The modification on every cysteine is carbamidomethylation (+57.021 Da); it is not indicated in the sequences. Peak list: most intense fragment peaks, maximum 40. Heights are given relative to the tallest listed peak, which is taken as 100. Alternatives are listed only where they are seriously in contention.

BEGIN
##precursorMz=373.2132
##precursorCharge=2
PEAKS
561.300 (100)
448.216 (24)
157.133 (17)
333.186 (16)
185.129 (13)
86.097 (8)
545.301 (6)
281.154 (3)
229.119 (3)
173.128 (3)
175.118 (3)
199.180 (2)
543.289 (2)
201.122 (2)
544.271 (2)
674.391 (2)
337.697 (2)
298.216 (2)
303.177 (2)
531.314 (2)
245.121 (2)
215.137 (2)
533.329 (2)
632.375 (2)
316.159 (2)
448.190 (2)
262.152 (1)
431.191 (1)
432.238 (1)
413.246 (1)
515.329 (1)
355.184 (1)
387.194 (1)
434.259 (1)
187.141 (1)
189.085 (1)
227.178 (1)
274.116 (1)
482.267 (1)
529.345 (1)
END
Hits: {"AILDASR": "very strong"}
Modified residues: none
Chemical formula: C31H56N10O11
Monoisotopic mass: 744.4130 Da
Mass error: -1.5 ppm
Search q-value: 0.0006
Protein match: Nucleolar protein 56 (NOP56, O00567)
Protein positions: 243-249
What each peak is:
561.300  y5
448.216  y4
157.133  a2
333.186  y3
185.129  b2
86.097  imm. L/I
281.154  y5++
229.119  internal LD
175.118  y1
543.289  y5-H2O
201.122  internal LD-CO
544.271  y5-NH3
674.391  y6
337.697  y6++
298.216  b3
316.159  y3-NH3
262.152  y2
431.191  y4-NH3
413.246  b4

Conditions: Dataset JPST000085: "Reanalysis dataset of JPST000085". The sample analysed here came from Homo sapiens. Sample conditions: strain: 585A1 induced pluripotent stem cell line; material: cells. Digestion of the proteins employed trypsin. Acquisition was done on TripleTOF 5600.